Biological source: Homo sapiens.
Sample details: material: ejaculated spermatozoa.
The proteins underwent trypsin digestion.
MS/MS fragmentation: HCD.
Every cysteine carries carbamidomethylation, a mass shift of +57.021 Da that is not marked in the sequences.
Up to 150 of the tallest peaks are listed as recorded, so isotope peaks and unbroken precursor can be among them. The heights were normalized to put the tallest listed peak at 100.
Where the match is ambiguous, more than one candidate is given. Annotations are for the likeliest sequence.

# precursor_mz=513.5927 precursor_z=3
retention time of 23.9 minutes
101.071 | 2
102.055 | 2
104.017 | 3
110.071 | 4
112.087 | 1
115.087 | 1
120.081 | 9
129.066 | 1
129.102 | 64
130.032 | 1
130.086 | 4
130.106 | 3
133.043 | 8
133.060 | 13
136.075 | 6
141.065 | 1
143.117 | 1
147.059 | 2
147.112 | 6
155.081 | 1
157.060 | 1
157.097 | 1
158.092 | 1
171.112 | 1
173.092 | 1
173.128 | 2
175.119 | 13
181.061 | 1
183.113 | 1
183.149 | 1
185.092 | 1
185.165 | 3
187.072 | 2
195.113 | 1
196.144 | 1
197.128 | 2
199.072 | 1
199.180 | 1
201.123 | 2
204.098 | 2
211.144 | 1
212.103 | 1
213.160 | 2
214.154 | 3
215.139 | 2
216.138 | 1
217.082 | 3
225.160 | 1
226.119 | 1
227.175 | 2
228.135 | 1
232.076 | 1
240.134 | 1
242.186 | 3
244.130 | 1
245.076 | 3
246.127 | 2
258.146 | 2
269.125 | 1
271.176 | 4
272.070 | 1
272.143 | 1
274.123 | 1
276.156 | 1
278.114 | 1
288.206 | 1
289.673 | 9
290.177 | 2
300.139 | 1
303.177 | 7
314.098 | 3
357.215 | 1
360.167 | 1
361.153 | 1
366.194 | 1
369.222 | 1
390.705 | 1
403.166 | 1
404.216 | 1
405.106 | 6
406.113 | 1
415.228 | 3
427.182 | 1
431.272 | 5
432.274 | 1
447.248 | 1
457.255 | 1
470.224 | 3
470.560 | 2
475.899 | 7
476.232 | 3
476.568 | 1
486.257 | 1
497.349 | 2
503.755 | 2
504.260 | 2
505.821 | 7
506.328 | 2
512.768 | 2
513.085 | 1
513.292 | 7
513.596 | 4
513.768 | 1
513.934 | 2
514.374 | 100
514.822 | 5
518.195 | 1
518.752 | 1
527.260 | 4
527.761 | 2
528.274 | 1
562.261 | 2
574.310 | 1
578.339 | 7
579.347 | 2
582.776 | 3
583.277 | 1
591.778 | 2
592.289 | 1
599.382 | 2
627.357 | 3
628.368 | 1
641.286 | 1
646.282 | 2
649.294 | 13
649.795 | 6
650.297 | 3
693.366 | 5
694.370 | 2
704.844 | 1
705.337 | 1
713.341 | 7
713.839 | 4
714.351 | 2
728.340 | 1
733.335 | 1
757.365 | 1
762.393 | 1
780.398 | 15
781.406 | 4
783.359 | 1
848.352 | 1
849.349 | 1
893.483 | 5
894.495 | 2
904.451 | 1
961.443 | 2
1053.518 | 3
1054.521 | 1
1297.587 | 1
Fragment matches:
y1 +R	175.119
y2 +Q	303.177
y3 +K	431.272
y3^2+	216.138
y4 +F	578.339
y4^2+	289.673
y5 +D	693.366
y6 +S	780.398
y6^2+	390.705
y7 +L	893.483
y7^2+	447.248
y8 +C	1053.518
y8^2+	527.260
y9^2+ +E	591.778
y10 +D	1297.587
y10^2+	649.294
y11^2+ +K	713.341
y11^3+	475.899
b2 +LK	242.186
b3 +D	357.215
b4 +E	486.257
b5 +C	646.282
y1-NH3	158.092
y6-H2O	762.393
y8-NH3^2+	518.752
y9-H2O^2+	582.776
b2-NH3	225.160
int CLS	361.153
int ECL	403.166
int DEC	405.106
immonium Q	101.071
immonium E	102.055
immonium R-NH3	112.087
immonium F	120.081
immonium C(cam)	133.043
y4^2+ isotope	290.177
int DEC isotope	406.113
y3 isotope	432.274
y11^3+ isotope	476.232
y11^3+ 2nd isotope	476.568
y8^2+ isotope	527.761
y4 isotope	579.347
y9-H2O^2+ isotope	583.277
y10^2+ isotope	649.795
y10^2+ 2nd isotope	650.297
y5 isotope	694.370
y11^2+ isotope	713.839
y6 isotope	781.406
y8 isotope	1054.521
Leading candidate: LKDECLSDFKQR
Estimated probability: 0.99
Modifications: only the fixed ones | Precursor mass error: +0.3 ppm | Backbone bonds with an ion: 11 of 11 | Protein match: Dynein regulatory complex subunit 7 (DRC7, Q8IY82) | Location: 772-783 | Measured neutral mass: 1537.756 Da